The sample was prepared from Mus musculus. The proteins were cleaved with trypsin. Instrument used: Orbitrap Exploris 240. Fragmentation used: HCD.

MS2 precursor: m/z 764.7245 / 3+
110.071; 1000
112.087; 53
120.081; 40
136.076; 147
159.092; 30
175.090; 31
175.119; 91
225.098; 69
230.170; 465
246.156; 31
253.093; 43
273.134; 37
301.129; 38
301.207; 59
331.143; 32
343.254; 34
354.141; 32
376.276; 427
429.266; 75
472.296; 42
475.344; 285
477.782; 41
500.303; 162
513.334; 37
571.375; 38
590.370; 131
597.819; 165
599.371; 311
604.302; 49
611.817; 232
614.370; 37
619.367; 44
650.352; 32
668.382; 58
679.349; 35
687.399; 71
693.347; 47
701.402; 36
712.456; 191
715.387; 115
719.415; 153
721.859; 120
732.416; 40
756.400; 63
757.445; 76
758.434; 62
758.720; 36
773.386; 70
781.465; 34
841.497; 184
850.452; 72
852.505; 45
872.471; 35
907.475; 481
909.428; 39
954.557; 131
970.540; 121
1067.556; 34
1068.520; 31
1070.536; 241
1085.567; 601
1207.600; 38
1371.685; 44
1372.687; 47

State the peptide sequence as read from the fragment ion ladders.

With m/z 764.7245 and charge 3+, the precursor has a neutral mass of 2291.152 Da.

Beginning at water plus a proton (19.018), read the y ions from the C-terminus:
y1 376.276: +357.258 = K(+229.16)
y2 475.344: +99.068 = V
y3 590.370: +115.026 = D
y4 719.415: +129.045 = E
y5 850.452: +131.037 = M
y6 907.475: +57.023 = G
y7 1070.536: +163.061 = Y
y8 1207.600: +137.064 = H
Going from the last y ion to the whole peptide (MH+): 1084.56 = a stretch that the mass alone does not identify

Series: b; read from: N-terminus; start: a proton (1.007):
b1 301.207: +300.200 = A with the terminal +229.16
b2 429.266: +128.059 = Q
b3 500.303: +71.037 = A
b4 599.371: +99.068 = V
b5 712.456: +113.085 = L/I
b6 841.497: +129.041 = E
b7 970.540: +129.043 = E
b8 1085.567: +115.027 = D

Match: (tmt)-AQAVLEEDHYGMEDVK(tmt), calculated mass 2291.151 Da. The ladders do not distinguish L from I.

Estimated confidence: 0.99
Interpreted peaks: Imm-H = 110.071, Imm-Y = 136.076, internal DH-CO = 225.098, tag ion = 230.170, internal DH = 253.093, internal HY-CO = 273.134, internal HY = 301.129, b1 = 301.207, y1 = 376.276, b2 = 429.266, y2 = 475.344, b3 = 500.303, a4 = 571.375, y3 = 590.370, b4 = 599.371, y8 2+ = 604.302, b9 2+ = 611.817, b10 2+ = 693.347, y4-H2O = 701.402, b5 = 712.456, y4 = 719.415, b11 2+ = 721.859, p-H2O 3+ = 758.720, b6 = 841.497, y5 = 850.452, y6 = 907.475, b7 = 970.540, b8-H2O = 1067.556, y7 = 1070.536, b8 = 1085.567, y8 = 1207.600